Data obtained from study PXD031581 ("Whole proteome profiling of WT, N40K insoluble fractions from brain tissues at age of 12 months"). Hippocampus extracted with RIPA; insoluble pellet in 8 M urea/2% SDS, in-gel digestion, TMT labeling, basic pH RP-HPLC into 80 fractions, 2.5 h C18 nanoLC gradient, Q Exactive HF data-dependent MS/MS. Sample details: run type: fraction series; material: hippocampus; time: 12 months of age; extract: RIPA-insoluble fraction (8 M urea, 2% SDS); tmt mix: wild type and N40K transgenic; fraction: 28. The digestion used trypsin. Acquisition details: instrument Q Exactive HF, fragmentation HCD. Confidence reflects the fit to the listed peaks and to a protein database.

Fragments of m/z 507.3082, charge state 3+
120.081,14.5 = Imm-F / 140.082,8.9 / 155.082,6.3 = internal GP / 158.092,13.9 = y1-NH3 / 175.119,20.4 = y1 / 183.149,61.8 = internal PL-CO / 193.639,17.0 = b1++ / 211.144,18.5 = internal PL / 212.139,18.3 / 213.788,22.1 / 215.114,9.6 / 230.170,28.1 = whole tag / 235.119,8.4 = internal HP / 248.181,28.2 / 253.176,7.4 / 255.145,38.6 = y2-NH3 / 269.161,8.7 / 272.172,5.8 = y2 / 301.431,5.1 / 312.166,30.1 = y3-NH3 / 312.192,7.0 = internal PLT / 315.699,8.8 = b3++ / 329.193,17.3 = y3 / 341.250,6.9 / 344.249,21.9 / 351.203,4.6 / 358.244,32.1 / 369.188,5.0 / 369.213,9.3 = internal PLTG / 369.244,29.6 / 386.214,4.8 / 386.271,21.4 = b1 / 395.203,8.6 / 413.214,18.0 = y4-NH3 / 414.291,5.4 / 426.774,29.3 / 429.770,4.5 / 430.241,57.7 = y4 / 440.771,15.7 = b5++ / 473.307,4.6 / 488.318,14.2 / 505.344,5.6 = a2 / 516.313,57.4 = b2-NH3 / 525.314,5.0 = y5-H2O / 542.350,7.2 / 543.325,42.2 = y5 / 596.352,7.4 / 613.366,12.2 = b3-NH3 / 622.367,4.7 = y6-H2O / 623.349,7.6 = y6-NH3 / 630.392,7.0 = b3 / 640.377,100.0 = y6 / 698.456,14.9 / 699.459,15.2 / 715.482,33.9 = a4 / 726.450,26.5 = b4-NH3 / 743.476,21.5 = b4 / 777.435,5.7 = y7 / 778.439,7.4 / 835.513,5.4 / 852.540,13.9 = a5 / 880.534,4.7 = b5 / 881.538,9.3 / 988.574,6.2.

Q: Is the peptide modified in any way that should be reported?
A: Yes, the peptide carries a TMT 6/10/11-plex tag on the N-terminus.

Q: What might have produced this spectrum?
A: [TMT6plex]-RFPLHPLTGPR
ID confidence: confident, 99%

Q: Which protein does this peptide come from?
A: Isoform 2 of Ankyrin repeat and sterile alpha motif domain-containing protein 1B (Anks1b, Q8BIZ1-2), residues 25 to 35 (shared; other genes: 7).

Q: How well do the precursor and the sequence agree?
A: Error +2.7 ppm vs. calculated m/z 507.3068.

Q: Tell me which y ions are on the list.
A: y1, y2, y3, y4, y5, y6 and y7.